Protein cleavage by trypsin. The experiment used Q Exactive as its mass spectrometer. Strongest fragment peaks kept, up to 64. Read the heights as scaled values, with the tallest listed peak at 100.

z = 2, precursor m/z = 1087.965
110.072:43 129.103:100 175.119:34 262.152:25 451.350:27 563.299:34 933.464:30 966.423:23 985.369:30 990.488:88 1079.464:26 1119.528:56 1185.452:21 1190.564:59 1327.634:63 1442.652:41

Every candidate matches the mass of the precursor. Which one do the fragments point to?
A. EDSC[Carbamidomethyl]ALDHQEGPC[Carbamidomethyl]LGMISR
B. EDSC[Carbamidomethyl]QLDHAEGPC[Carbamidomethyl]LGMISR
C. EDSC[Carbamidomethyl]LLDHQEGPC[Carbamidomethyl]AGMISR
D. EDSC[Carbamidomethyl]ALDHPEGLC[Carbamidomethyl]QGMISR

B (EDSC[Carbamidomethyl]QLDHAEGPC[Carbamidomethyl]LGMISR). Counting the matched b and y ions gives 7 for A, 11 for B, 3 for C and 3 for D.

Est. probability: 0.90
Fragment matches:
110.072,Imm-H
175.119,y1
262.152,y2
563.299,y5
933.464,y8
985.369,b8
990.488,y9
1079.464,precursor-17^2
1119.528,y10
1185.452,b10
1190.564,y11
1327.634,y12
1442.652,y13